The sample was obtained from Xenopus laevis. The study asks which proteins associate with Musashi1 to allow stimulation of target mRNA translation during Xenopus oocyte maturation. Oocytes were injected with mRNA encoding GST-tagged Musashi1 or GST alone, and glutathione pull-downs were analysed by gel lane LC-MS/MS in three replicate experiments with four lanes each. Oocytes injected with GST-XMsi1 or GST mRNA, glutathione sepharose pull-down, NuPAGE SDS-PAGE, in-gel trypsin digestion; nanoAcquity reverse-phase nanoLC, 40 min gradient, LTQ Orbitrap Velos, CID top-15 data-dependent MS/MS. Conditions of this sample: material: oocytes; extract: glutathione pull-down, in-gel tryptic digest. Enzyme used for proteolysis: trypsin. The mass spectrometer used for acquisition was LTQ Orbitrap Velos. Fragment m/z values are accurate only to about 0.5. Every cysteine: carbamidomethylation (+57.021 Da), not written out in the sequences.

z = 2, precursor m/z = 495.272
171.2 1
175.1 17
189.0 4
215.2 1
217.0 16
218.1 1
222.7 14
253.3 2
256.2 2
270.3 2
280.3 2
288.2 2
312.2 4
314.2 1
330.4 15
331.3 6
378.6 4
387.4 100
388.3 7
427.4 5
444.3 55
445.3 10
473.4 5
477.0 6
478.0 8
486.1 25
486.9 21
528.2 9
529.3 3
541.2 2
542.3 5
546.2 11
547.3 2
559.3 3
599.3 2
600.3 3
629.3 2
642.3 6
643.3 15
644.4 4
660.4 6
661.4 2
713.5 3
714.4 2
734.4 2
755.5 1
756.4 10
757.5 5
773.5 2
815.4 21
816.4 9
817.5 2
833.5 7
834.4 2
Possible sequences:
#1 SEITDLRR [very strong]
Formula: C40H72N14O15
Calculated mass: 988.5302 Da
Share of listed intensity explained: 74%
Precursor neutral mass: 988.529 Da
Order not fixed by the main ion series: S1-E2, L6-R7
Annotated peaks: y1+ at 175.1, a2+ at 189.0, b2+ at 217.0, y4++ at 280.3, b3-H2O+ at 312.2, y6++ at 387.4, y3-NH3+ at 427.4, y3+ at 444.3, y3+ isotope at 445.3, precursor-H2O++ at 486.1, b5-H2O+ at 528.2, b5-H2O+ isotope at 529.3, y4-H2O+ at 541.2, y4-NH3+ at 542.3, b5+ at 546.2, b5+ isotope at 547.3, y4+ at 559.3, y5-H2O+ at 642.3, y5-NH3+ at 643.3, y5-NH3+ isotope at 644.4, y5+ at 660.4, y5+ isotope at 661.4, y6-H2O+ at 755.5, y6-NH3+ at 756.4, y6-NH3+ isotope at 757.5, b7+ at 815.4, b7+ isotope at 816.4